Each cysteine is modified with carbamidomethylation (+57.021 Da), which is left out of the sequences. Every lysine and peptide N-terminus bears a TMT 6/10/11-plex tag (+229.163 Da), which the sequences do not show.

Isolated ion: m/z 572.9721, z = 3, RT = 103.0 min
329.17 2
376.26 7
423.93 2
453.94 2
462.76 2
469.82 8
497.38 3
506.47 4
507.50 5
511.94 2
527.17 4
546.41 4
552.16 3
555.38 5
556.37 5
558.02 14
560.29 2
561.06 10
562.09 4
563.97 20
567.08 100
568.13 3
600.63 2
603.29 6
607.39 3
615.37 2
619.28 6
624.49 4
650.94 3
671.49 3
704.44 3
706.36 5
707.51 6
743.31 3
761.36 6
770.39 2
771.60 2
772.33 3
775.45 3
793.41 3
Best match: YTLVSYGTGELER
ID confidence: near certain
Other candidates: none close
Chemical formula: C74[13C]4H122N17[15N]O25 | Theoretical neutral mass: 1715.8933 Da | Precursor error: +0.7 ppm | Matched intensity: 56% | Bonds covered: 6 of 12 | Protein match: Synaptopodin-2 (SYNPO2, Q9UMS6) | Protein positions: 407-419 | Organism: Homo sapiens | Order not fixed by the main ion series: Y1-L3, G9-R13
Interpreted peaks:
329.17 2 ?
376.26 7 ?
423.93 2 ?
453.94 2 ?
462.76 2 y(8)++
469.82 8 b(6)-H2O++
497.38 3 ?
506.47 4 ?
507.50 5 ?
511.94 2 ?
527.17 4 ?
546.41 4 ?
552.16 3 ?
555.38 5 ?
556.37 5 ?
558.02 14 b(8)++
560.29 2 ?
561.06 10 ?
562.09 4 ?
563.97 20 ?
567.08 100 precursor-H2O+++
568.13 3 ?
600.63 2 ?
603.29 6 y(5)+
607.39 3 b(3)+
615.37 2 ?
619.28 6 ?
624.49 4 ?
650.94 3 ?
671.49 3 ?
704.44 3 y(6)+
706.36 5 b(4)+
707.51 6 ?
743.31 3 ?
761.36 6 y(7)+
770.39 2 ?
771.60 2 ?
772.33 3 ?
775.45 3 b(5)-H2O+
793.41 3 b(5)+

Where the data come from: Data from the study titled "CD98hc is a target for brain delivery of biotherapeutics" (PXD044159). The sample was obtained from Homo sapiens. The proteins underwent trypsin digestion. Instrument: Orbitrap Fusion (fragmentation by CID). Fragments were measured at unit resolution, so match them within 0.5 m/z.